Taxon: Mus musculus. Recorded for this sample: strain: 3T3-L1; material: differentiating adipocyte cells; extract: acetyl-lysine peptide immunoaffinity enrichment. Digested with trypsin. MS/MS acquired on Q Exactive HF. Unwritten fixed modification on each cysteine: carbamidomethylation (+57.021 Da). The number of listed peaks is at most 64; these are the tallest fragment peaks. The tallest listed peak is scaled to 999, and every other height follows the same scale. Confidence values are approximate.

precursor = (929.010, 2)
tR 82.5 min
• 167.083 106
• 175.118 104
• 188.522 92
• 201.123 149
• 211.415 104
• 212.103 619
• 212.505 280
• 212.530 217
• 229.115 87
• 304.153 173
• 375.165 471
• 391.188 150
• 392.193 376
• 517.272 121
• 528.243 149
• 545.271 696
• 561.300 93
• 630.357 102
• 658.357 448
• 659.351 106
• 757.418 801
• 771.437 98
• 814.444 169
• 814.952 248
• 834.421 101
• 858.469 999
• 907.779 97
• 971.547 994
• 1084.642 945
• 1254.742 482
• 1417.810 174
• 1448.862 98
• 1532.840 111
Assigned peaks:
ion	m/z
y1	175.118
a2	201.123
internal PN	212.103
b2	229.115
internal PNY	375.165
y3	391.188
internal PNYK(ac)	545.271
internal NYK(ac)L	561.300
internal PNYK(ac)L	658.357
y7	757.418
internal PNYK(ac)LI	771.437
y14++	814.952
y8	858.469
y9	971.547
y10	1084.642
y11	1254.742
y12	1417.810
Sequences that fit:
1. EVPNYK(ac)LITPAVVSER (very high, 99%)
PTMs: acetylation on K6
Calculated mass: 1856.0044 Da
Share of listed intensity explained: 76%
Bond coverage: 9 of 15
From protein: Small ribosomal subunit protein eS25 (Rps25, P62852)
Taxon: Mus musculus